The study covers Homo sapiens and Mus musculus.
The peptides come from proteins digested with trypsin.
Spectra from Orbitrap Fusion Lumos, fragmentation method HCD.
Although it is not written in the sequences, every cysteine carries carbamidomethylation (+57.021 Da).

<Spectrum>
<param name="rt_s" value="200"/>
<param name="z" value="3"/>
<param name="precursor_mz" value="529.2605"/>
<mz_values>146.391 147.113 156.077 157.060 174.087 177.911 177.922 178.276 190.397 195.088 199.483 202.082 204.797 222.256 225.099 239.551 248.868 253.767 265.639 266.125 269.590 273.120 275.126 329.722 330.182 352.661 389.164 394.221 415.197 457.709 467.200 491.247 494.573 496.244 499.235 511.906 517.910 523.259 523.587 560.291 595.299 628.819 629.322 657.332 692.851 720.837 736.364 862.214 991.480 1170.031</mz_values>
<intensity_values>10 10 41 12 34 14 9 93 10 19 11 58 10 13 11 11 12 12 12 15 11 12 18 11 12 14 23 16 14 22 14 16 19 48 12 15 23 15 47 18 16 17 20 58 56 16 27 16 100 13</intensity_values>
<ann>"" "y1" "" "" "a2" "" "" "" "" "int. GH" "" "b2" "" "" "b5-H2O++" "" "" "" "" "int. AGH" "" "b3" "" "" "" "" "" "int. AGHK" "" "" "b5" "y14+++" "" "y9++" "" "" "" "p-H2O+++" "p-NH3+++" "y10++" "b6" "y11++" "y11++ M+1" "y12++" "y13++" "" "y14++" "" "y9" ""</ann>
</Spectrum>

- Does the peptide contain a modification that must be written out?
  No modifications to list.

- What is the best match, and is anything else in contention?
  NSAGHKPSSNRESSK
Confidence: 0.99